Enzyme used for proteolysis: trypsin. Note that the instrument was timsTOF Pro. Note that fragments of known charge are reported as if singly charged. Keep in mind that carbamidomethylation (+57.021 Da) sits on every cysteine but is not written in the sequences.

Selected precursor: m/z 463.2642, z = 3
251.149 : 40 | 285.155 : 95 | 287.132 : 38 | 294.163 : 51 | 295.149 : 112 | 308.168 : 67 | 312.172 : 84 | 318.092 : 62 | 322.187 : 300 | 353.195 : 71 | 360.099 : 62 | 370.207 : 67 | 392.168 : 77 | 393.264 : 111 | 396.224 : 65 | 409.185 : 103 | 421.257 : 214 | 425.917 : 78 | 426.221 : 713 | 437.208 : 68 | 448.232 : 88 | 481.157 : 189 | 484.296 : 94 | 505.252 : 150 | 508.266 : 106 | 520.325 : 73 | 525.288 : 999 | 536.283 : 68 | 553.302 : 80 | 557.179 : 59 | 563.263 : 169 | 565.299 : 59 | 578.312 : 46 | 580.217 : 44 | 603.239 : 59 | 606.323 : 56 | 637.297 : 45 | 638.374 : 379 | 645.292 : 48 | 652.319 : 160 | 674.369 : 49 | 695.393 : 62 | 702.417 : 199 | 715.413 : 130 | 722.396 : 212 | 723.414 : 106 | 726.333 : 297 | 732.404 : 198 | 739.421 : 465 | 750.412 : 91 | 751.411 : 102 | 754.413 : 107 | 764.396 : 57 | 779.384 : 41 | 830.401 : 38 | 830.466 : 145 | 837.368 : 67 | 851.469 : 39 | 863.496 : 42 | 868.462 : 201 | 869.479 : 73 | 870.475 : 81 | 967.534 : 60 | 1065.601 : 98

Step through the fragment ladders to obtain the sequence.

The 3+ precursor ion, m/z 463.2642, has neutral mass 1386.771 Da.

y ladder, starting at 19.018 for water plus a proton, read from the C-terminus:
y2 312.172: +293.154 = a gap, perhaps H + R
y3 426.221: +114.049 = N
y4 525.288: +99.067 = V
y5 638.374: +113.086 = L/I
y6 739.421: +101.047 = T
y7 868.462: +129.041 = E
y8 967.534: +99.072 = V
From the final y ion to the whole peptide (MH+): 420.24 = an open gap

b ladder, starting at 1.007 for a proton, read from the N-terminus:
b2 251.149: +250.142 = a gap, perhaps H + L/I
b3 322.187: +71.038 = A
b4 421.257: +99.070 = V
b5 520.325: +99.068 = V
b7 750.412: +230.087 = a gap, perhaps E + T
b8 863.496: +113.084 = L/I

These steps get as far as <250.142>AVVETLVN<293.154>, leaving the gaps open. L is written for L/I.

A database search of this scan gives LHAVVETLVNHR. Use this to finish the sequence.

- LH: calculated 250.143, observed 250.142
- HR: calculated 293.160, observed 293.154
The whole peptide comes to 1386.773 Da, against 1386.771 measured.

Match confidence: 99%
Fragment annotation:
312.17  y2
426.22  y3
525.29  y4
638.37  y5
739.42  y6
370.21  y6++
868.46  y7
967.53  y8
251.15  b2
322.19  b3
421.26  b4
520.33  b5
750.41  b7
863.50  b8
295.15  y2-NH3
508.27  y4-NH3
722.40  y6-NH3
732.40  b7-H2O